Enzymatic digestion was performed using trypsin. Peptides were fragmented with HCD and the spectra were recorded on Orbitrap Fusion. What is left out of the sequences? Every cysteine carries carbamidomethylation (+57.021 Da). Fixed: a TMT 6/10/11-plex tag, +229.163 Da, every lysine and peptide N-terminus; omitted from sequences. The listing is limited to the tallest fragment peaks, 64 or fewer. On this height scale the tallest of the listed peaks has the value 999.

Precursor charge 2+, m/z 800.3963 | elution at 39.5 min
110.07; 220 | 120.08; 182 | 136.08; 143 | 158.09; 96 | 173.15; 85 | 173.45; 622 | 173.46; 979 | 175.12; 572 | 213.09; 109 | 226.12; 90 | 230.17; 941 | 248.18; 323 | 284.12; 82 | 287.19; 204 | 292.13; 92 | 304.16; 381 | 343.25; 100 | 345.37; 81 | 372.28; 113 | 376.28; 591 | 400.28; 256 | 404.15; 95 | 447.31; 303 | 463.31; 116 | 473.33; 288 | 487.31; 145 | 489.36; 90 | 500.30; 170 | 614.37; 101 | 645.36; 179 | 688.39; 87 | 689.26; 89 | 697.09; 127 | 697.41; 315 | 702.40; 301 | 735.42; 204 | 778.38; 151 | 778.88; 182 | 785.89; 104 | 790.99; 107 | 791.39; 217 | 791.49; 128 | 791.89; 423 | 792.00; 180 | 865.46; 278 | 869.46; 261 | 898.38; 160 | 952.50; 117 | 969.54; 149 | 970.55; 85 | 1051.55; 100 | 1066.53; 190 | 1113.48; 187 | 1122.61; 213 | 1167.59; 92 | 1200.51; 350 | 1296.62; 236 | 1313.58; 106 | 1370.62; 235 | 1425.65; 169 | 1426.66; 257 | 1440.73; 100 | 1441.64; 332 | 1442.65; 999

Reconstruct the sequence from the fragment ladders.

Since the precursor at m/z 800.3963 has charge 2+, its neutral mass is 1598.778 Da.

Beginning at water plus a proton (19.018), read the y ions from the C-terminus:
y1 175.12: +156.10 = R
y2 304.16: +129.04 = E
y ion 898.38: +594.22 = a gap that this step does not resolve
y ion 1113.48: +215.10 = a gap that fits N + T, or Q + S (order open)
y ion 1200.51: +87.03 = S
y ion 1313.58: +113.07 = L/I
Going from the last y ion to the whole peptide (MH+): 286.21 = G with the terminal +229.16

b ions, from the N-terminus, starting at a proton (1.007):
b1 287.19: +286.18 = G with the terminal +229.16
b2 400.28: +113.09 = L/I
b3 487.31: +87.03 = S
b5 702.40: +215.09 = a gap that fits N + T, or Q + S (order open)
b6 865.46: +163.06 = Y
b7 952.50: +87.04 = S
b8 1066.53: +114.03 = N
b9 1167.59: +101.06 = T
b10 1296.62: +129.03 = E
b11 1425.65: +129.03 = E
Taking water and the last b ion from MH+ leaves 156.12 = R

Sequence with mass gaps: GLS<gap 215.09>YSNTEER. L = Leu or Ile.

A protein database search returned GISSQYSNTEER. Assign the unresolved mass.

215.09 Da is SQ, whose residues add up to 215.091.
Total: 1598.774 Da calculated, 1598.778 Da from the precursor.

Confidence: 99%
Assigned peaks:
y1 175.12
y2 304.16
y7 898.38
y9 1113.48
y10 1200.51
y11 1313.58
b1 287.19
b2 400.28
b3 487.31
b5 702.40
b6 865.46
b7 952.50
b8 1066.53
b9 1167.59
b10 1296.62
b11 1425.65
y1-17 158.09
a2 372.28
precursor-18^2+ 791.39
precursor-17^2+ 791.89
immonium Y 136.08
whole tag 230.17
b11 isotope 1426.66